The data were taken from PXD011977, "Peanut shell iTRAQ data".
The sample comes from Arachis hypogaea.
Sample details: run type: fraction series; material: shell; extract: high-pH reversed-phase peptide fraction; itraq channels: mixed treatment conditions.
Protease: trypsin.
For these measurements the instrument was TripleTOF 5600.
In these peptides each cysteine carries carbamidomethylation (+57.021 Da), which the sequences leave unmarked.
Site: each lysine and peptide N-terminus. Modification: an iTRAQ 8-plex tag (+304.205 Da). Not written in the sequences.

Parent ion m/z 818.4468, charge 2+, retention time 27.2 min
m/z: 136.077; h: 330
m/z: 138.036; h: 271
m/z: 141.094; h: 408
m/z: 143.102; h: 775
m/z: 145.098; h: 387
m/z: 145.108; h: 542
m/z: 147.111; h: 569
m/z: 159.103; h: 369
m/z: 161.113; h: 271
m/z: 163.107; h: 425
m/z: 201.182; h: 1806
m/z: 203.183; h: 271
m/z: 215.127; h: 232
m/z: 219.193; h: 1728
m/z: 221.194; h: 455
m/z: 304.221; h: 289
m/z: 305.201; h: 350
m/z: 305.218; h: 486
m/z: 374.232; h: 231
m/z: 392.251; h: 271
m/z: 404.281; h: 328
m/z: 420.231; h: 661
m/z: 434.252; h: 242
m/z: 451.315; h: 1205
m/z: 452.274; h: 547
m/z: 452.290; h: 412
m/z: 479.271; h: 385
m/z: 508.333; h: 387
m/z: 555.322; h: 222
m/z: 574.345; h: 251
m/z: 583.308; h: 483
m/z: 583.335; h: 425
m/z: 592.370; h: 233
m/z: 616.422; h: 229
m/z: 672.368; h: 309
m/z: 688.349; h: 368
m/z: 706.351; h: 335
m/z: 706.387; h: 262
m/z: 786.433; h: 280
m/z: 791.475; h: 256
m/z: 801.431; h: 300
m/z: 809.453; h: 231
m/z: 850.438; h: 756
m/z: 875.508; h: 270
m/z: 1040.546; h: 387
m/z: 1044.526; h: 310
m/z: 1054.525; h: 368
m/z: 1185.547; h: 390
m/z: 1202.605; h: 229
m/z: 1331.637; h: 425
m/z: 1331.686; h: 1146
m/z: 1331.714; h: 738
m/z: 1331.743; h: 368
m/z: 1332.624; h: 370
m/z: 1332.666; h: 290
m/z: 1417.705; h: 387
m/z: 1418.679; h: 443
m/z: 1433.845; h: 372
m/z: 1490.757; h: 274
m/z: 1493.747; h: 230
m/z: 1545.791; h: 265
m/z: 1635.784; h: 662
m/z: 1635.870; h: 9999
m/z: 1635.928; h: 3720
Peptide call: SSIEEMFGK [fairly high]
Mods: only the fixed ones | Chemical formula: C58[13C]14H118N16[15N]2O22S | Precursor mass error: -0.5 ppm | Bonds covered: 6 of 8 | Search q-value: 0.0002 | Stretches of unproven order: M6-F7
Annotated peaks:
m/z: 136.077; h: 330; ann: unassigned
m/z: 138.036; h: 271; ann: unassigned
m/z: 141.094; h: 408; ann: unassigned
m/z: 143.102; h: 775; ann: unassigned
m/z: 145.098; h: 387; ann: unassigned
m/z: 145.108; h: 542; ann: unassigned
m/z: 147.111; h: 569; ann: unassigned
m/z: 159.103; h: 369; ann: unassigned
m/z: 161.113; h: 271; ann: unassigned
m/z: 163.107; h: 425; ann: unassigned
m/z: 201.182; h: 1806; ann: unassigned
m/z: 203.183; h: 271; ann: unassigned
m/z: 215.127; h: 232; ann: unassigned
m/z: 219.193; h: 1728; ann: unassigned
m/z: 221.194; h: 455; ann: unassigned
m/z: 304.221; h: 289; ann: unassigned
m/z: 305.201; h: 350; ann: unassigned
m/z: 305.218; h: 486; ann: unassigned
m/z: 374.232; h: 231; ann: unassigned
m/z: 392.251; h: 271; ann: b1
m/z: 404.281; h: 328; ann: unassigned
m/z: 420.231; h: 661; ann: unassigned
m/z: 434.252; h: 242; ann: unassigned
m/z: 451.315; h: 1205; ann: y1
m/z: 452.274; h: 547; ann: unassigned
m/z: 452.290; h: 412; ann: unassigned
m/z: 479.271; h: 385; ann: b2
m/z: 508.333; h: 387; ann: y2
m/z: 555.322; h: 222; ann: unassigned
m/z: 574.345; h: 251; ann: b3-18
m/z: 583.308; h: 483; ann: unassigned
m/z: 583.335; h: 425; ann: unassigned
m/z: 592.370; h: 233; ann: b3
m/z: 616.422; h: 229; ann: unassigned
m/z: 672.368; h: 309; ann: unassigned
m/z: 688.349; h: 368; ann: unassigned
m/z: 706.351; h: 335; ann: unassigned
m/z: 706.387; h: 262; ann: unassigned
m/z: 786.433; h: 280; ann: y4
m/z: 791.475; h: 256; ann: unassigned
m/z: 801.431; h: 300; ann: unassigned
m/z: 809.453; h: 231; ann: prec-18(2+)
m/z: 850.438; h: 756; ann: b5
m/z: 875.508; h: 270; ann: unassigned
m/z: 1040.546; h: 387; ann: unassigned
m/z: 1044.526; h: 310; ann: y6
m/z: 1054.525; h: 368; ann: unassigned
m/z: 1185.547; h: 390; ann: b8
m/z: 1202.605; h: 229; ann: unassigned
m/z: 1331.637; h: 425; ann: unassigned
m/z: 1331.686; h: 1146; ann: unassigned
m/z: 1331.714; h: 738; ann: unassigned
m/z: 1331.743; h: 368; ann: unassigned
m/z: 1332.624; h: 370; ann: unassigned
m/z: 1332.666; h: 290; ann: unassigned
m/z: 1417.705; h: 387; ann: unassigned
m/z: 1418.679; h: 443; ann: unassigned
m/z: 1433.845; h: 372; ann: unassigned
m/z: 1490.757; h: 274; ann: unassigned
m/z: 1493.747; h: 230; ann: unassigned
m/z: 1545.791; h: 265; ann: unassigned
m/z: 1635.784; h: 662; ann: unassigned
m/z: 1635.870; h: 9999; ann: prec
m/z: 1635.928; h: 3720; ann: unassigned